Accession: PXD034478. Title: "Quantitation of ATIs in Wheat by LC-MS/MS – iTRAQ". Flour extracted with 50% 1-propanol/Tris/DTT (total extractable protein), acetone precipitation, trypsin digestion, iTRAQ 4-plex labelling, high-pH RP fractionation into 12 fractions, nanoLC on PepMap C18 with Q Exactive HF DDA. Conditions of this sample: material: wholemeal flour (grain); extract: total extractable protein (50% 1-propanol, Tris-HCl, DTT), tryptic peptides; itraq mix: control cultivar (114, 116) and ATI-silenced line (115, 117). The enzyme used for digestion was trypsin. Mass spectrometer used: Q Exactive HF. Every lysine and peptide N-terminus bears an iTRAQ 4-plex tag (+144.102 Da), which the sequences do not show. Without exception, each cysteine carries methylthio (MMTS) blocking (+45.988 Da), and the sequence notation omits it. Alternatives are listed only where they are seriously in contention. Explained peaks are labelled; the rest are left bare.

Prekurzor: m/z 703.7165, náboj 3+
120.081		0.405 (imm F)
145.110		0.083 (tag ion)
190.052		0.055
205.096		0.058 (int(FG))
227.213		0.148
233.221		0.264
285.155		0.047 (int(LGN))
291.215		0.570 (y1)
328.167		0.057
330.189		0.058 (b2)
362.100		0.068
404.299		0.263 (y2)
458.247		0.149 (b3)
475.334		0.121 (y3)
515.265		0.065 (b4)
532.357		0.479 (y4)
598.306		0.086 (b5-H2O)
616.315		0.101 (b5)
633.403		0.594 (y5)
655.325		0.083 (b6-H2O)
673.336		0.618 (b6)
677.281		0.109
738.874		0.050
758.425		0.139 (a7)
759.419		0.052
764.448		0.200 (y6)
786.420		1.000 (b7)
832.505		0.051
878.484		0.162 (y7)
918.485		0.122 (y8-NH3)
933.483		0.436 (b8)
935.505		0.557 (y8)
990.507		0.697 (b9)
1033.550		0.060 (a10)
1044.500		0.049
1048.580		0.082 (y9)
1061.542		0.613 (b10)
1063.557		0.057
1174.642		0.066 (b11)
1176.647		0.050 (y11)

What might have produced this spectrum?
GQQGTGLFGALGNMTGAIK
Probability correct: 99%